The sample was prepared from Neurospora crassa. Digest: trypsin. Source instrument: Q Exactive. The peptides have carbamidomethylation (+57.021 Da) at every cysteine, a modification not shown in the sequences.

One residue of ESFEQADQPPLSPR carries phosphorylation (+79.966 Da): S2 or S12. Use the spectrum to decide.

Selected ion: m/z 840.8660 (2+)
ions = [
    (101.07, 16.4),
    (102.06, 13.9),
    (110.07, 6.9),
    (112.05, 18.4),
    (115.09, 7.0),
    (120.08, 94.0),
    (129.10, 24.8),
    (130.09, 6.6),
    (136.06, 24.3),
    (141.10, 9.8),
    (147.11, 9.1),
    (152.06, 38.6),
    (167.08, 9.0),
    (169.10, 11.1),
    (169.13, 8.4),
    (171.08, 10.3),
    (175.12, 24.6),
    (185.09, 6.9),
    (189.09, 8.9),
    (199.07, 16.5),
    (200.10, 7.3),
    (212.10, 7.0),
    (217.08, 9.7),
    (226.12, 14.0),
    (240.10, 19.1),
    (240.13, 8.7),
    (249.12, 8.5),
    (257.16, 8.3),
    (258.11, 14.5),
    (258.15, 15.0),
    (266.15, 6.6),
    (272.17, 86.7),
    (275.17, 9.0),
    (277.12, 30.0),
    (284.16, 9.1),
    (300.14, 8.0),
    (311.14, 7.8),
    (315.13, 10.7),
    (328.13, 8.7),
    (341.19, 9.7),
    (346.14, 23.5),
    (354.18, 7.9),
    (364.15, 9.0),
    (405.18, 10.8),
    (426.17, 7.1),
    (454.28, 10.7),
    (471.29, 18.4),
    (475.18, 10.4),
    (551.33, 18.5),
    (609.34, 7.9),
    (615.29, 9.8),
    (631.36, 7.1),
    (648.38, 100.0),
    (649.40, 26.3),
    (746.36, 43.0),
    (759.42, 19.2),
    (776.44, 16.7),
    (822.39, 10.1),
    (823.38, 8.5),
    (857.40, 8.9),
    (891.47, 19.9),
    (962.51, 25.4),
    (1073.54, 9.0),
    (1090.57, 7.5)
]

The modification resides on S12; written in full, ESFEQADQPPLS[Phospho]PR. The ions b(2) at 217.08, b(3) at 364.15 and y(6) at 746.36 fit S12 and not S2.

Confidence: 99%
Matched peaks: 101.07 is immonium Q; 102.06 is a(1); 120.08 is immonium F; 175.12 is y(1); 189.09 is a(2); 199.07 is b(2)-H2O; 200.10 is int. QA; 217.08 is b(2); 226.12 is int. QP; 240.10 is int. EQ-H2O; 249.12 is int. FE-CO; 258.11 is int. EQ; 272.17 is y(2); 277.12 is int. FE; 315.13 is int. QAD; 341.19 is y(3)-H3PO4; 346.14 is b(3)-H2O; 364.15 is b(3); 405.18 is int. FEQ; 454.28 is y(4)-H3PO4; 475.18 is b(4)-H2O; 551.33 is y(5)-H3PO4; 648.38 is y(6)-H3PO4; 746.36 is y(6); 776.44 is y(7)-H3PO4; 891.47 is y(8)-H3PO4; 962.51 is y(9)-H3PO4; 1090.57 is y(10)-H3PO4